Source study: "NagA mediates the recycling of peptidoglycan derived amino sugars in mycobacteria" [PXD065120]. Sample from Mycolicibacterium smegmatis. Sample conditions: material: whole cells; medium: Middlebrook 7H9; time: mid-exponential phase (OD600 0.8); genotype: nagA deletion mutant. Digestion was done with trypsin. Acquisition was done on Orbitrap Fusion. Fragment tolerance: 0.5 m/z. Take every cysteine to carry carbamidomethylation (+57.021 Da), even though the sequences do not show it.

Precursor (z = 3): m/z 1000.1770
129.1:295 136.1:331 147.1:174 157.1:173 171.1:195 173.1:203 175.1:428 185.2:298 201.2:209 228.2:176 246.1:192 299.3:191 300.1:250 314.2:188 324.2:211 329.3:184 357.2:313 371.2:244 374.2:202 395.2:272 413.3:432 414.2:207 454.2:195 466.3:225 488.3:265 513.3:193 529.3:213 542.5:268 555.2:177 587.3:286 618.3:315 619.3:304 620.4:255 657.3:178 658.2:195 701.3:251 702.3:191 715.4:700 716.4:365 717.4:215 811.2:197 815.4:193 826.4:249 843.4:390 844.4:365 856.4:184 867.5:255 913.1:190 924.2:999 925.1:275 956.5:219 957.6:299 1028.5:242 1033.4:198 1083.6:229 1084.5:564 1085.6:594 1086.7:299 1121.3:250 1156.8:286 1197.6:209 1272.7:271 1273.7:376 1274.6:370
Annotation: y1 +R 175.1, y2 +A 246.1, y4 +AG 374.2, y5 +N 488.3, y6 +V 587.3, y7 +A 658.2, y8 +G 715.4, y9 +Q 843.4, y10 +L 956.5, y12 +GA 1084.5, y14 +GM 1272.7, b5 529.3, b11 1083.6, b14++ +IFG 701.3, y1-H2O 157.1, y2-H2O 228.2, y4-NH3 357.2, y9-NH3 826.4, y13-H2O or b26-H2O++ 1197.6, y8 isotope 716.4
Best hit: SGDIRPGDDVAIFGIGGVGMGALQGAVNAGAR
Confidence: very strong
Other contenders: nothing close
Molecular formula: C127H208N40O42S | Monoisotopic mass: 2997.5091 Da | Precursor mass error: +0.0 ppm | Cleavages seen: 14 of 31 | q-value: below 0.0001 | Protein match: alcohol dehydrogenase (MSMEG_5866, A0R4K5) | Protein positions: 181-212 | Taxon: Mycolicibacterium smegmatis | Measured neutral mass: 2997.509 Da